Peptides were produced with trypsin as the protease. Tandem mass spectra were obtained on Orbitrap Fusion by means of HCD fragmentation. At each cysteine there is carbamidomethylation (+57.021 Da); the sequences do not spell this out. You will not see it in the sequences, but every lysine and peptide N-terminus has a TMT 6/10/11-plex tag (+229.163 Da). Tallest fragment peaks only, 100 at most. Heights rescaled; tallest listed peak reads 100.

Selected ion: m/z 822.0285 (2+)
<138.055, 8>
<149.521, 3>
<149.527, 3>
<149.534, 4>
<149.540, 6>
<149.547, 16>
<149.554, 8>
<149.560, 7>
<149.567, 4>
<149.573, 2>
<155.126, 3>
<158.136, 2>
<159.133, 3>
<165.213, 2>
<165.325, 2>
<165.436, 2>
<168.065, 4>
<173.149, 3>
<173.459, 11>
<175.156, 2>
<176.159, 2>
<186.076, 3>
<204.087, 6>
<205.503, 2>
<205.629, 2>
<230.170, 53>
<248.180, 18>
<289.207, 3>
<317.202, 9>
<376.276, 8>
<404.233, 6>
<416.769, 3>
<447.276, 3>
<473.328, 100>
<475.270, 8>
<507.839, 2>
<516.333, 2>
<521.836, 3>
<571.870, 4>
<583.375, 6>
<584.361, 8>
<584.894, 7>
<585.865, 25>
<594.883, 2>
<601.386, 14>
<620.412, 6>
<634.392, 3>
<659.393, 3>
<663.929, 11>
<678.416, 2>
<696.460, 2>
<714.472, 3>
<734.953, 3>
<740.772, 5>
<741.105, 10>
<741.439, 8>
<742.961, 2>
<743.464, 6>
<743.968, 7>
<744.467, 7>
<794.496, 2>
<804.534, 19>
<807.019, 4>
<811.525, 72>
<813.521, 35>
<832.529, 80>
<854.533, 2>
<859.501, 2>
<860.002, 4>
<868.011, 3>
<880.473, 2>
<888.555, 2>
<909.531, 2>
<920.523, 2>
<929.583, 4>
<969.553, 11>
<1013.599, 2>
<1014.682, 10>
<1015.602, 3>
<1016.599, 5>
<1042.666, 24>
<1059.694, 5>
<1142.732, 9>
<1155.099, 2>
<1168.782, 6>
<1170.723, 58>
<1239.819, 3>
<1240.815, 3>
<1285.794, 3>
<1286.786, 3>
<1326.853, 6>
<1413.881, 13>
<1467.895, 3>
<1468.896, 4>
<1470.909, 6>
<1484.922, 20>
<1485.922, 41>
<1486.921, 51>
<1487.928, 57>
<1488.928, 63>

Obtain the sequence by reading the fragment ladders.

The 2+ precursor ion, m/z 822.0285, has neutral mass 1642.042 Da.

y ladder (C-terminus first), start = water + proton (19.018):
y1 376.276: +357.258 = K(+229.16)
y2 473.328: +97.052 = P
y3 601.386: +128.058 = Q
y4 714.472: +113.086 = L/I
y5 811.525: +97.053 = P
y6 1168.782: +357.257 = K(+229.16)
y7 1239.819: +71.037 = A
y8 1326.853: +87.034 = S
MH+ minus the last y ion: 316.20 = S with the terminal +229.16

From a start of one proton (1.007), the b ions read from the N-terminal end:
b1 317.202: +316.195 = S with the terminal +229.16
b2 404.233: +87.031 = S
b3 475.270: +71.037 = A
b4 832.529: +357.259 = K(+229.16)
b5 929.583: +97.054 = P
b6 1042.666: +113.083 = L/I
b7 1170.723: +128.057 = Q
Remaining mass between the last b ion and MH+ - H2O: 454.32 = a gap that may be K(+229.16) + P (this step gives no order)

The peptide comes out as SSAKPIQPK, calculated mass 1642.039 Da. The masses do not tell L from I, so that choice is not read from the ladders.

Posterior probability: 99%
Peaks accounted for: 473.328: y2, 832.529: b4, 811.525: y5, 1170.723: b7, 230.170: cleaved tag, 585.865: b7++, 1042.666: b6, 804.534: a4, 601.386: y3, 663.929: y8++, 1142.732: a7, 317.202: b1, 475.270: b3, 584.361: y3-NH3, 376.276: y1, 584.894: y6++, 1168.782: y6, 404.233: b2, 1326.853: y8, 583.375: y3-H2O, 620.412: y7++, 929.583: b5, 714.472: y4, 416.769: b4++, 447.276: a3, 1240.815: y7 isotope, 289.207: a1, 1239.819: y7, 521.836: b6++, 634.392: b8++, 696.460: y4-H2O, 794.496: y5-NH3, 516.333: internal-SAK